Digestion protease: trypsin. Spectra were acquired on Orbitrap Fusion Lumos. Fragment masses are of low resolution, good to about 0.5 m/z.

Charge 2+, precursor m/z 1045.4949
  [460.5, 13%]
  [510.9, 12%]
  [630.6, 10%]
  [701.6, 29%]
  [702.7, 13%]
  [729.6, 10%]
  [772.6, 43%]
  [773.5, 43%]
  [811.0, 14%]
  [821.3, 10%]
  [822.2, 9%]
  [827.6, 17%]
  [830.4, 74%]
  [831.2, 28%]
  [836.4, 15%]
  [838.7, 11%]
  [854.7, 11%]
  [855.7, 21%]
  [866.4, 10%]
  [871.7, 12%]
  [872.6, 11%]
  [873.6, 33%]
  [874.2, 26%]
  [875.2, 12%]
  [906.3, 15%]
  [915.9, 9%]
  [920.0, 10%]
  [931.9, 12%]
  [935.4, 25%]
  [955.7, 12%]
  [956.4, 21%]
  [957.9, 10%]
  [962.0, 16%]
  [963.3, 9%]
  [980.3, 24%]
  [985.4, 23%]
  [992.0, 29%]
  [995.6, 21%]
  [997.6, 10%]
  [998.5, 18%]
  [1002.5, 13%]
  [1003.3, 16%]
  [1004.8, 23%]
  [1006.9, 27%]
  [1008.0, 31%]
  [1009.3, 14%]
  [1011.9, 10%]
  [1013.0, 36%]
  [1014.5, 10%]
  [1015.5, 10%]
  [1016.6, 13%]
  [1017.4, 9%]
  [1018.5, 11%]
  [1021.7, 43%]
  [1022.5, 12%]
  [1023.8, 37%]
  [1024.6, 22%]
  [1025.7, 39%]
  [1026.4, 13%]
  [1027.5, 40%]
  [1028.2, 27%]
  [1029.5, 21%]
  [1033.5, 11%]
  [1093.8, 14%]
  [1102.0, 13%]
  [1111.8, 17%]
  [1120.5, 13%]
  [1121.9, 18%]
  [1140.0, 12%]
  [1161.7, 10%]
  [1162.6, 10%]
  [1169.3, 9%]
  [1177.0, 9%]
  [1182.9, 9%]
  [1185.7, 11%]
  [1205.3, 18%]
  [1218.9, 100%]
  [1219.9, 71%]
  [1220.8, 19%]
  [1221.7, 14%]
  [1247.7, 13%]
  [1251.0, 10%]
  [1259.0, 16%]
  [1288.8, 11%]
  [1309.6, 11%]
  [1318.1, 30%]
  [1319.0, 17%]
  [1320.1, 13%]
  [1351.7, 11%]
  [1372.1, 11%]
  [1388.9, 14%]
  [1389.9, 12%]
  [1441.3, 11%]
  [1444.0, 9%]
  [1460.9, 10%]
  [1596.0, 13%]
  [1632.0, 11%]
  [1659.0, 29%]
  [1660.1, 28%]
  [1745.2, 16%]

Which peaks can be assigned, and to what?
{"y4": 460.5, "y6 +GI": 630.6, "y7 +A": 701.6, "y8 +A": 772.6, "y10 +NA": 957.9, "y12 +GM[Oxidation]": 1161.7, "y13 +G": 1218.9, "y14 +V": 1318.1, "y17 +PED": 1659.0, "y17^2+": 830.4, "y18^2+ +S": 873.6, "b7": 773.5, "b12": 1247.7, "b15 +AAA": 1460.9, "b8-NH3": 855.7, "y7 13C": 702.7, "y13 13C": 1219.9, "y14 13C": 1319.0, "y17 13C": 1660.1}

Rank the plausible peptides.
1) NETSPEDVGGM[Oxidation]NAAAGILTAR | 99%

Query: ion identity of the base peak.
Peak m/z 1218.9 -> y13: the last 13 residues (GGMNAAAGILTAR), charge 1+.

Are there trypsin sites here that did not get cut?
None were missed.